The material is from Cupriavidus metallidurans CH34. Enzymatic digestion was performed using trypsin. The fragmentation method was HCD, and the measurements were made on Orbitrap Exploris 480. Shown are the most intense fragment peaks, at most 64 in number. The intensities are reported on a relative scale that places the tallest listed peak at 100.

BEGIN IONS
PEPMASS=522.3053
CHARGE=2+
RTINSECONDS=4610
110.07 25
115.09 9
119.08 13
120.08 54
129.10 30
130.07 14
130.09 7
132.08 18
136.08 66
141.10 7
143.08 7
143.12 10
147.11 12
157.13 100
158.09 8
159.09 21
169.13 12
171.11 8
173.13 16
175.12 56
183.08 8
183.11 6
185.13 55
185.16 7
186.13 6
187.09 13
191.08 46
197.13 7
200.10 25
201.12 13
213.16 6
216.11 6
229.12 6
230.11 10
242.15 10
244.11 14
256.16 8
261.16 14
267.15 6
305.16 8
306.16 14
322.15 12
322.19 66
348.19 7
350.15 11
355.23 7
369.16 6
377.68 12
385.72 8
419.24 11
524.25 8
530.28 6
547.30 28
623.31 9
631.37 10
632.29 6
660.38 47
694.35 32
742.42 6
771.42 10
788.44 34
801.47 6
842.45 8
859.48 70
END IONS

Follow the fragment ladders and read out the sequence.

Precursor m/z 522.3053 at 2+ works out to 1042.596 Da neutral mass.

y series, C-terminal residue first, counted from water plus a proton (19.018):
y1 175.12: +156.10 = R
y2 306.16: +131.04 = M
y3 419.24: +113.08 = L/I
y4 547.30: +128.06 = Q
y5 660.38: +113.08 = L/I
y6 788.44: +128.06 = Q
y7 859.48: +71.04 = A
Intact peptide (MH+) less the final y ion: 184.12 = possibly A + L/I

b ladder, starting at 1.007 for a proton, read from the N-terminus:
b2 185.13: +184.12 = possibly A + L/I
b3 256.16: +71.03 = A

Together the steps give {184.12}AQLQLMR, with each open stretch written as its mass. L is written for L/I.

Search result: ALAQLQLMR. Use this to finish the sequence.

AL accounts for the 184.12 gap (calc. 184.121).
Calculated mass 1042.596 Da; observed 1042.596 Da.

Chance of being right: 0.99
Fragment ions: 175.12 y1, 306.16 y2, 419.24 y3, 547.30 y4, 660.38 y5, 788.44 y6, 859.48 y7, 185.13 b2, 256.16 b3, 158.09 y1-NH3, 771.42 y6-NH3, 842.45 y7-NH3, 157.13 a2, 355.23 int. LQL